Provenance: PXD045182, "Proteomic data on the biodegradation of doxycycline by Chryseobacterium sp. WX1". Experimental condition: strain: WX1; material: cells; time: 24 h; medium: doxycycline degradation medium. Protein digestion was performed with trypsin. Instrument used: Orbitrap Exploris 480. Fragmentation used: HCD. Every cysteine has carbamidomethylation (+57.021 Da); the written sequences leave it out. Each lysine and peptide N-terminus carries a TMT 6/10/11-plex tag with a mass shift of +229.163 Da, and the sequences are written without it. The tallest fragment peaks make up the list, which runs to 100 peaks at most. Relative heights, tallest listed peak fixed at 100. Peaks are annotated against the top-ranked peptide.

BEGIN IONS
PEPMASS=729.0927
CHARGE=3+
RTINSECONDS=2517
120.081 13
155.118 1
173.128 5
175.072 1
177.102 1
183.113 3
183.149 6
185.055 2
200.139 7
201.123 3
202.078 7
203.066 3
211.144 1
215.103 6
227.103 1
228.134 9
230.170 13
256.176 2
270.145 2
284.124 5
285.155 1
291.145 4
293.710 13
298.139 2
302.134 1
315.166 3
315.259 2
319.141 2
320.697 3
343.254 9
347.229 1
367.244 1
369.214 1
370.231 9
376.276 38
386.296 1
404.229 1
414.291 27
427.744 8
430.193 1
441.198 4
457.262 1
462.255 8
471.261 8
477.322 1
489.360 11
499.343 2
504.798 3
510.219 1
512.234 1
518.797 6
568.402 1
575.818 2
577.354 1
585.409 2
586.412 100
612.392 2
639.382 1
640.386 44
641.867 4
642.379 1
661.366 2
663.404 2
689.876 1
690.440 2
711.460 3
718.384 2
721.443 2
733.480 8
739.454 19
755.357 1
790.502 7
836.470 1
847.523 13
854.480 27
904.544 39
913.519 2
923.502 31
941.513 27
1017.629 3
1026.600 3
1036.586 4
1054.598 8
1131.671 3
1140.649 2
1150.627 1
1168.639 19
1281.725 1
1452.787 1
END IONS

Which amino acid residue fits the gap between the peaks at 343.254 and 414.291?
The spacing comes out at 71.037. That corresponds to alanine (A), residue mass 71.037.

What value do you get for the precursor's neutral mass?
It comes to 2184.256 Da, via (m/z − 1.00728) × 3.

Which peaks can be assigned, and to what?
  586.412 y3
  640.386 b4
  904.544 y7
  376.276 y1
  923.502 b7-H2O
  414.291 b2
  941.513 b7
  854.480 b6
  1168.639 b9
  739.454 b5
  230.170 intact tag
  120.081 immonium F
  847.523 y6
  293.710 y3++
  489.360 y2
  228.134 int. LN
  343.254 b1
  1054.598 b8
  733.480 y4
  790.502 y5
  200.139 int. LN-CO
  183.149 int. PI-CO
  215.103 int. VD
  284.124 int. VDS-H2O
  173.128 int. SL-CO
  1036.586 b8-H2O
  441.198 int. PEVD
  1017.629 y8
  1026.600 a8
  201.123 int. SL
  315.166 int. SLN
  203.066 int. DS
  1131.671 y9
  711.460 a5
  183.113 int. SL-H2O
  315.259 a1
  298.139 int. APE
  185.055 int. DS-H2O
  612.392 a4
  913.519 a7
  721.443 b5-H2O
  1140.649 a9
  319.141 int. GGGF
  211.144 int. PI
  302.134 int. VDS
  430.193 int. DSLN
  568.402 y3-H2O
  285.155 int. NIG
  227.103 int. PE
  836.470 b6-H2O
  1452.787 b13
  386.296 a2
  1281.725 b10
  367.244 y4++
  1150.627 b9-H2O
  175.072 int. DS-CO

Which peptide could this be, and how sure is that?
- IAPEVDSLNIGGGFPIK | very high, 99%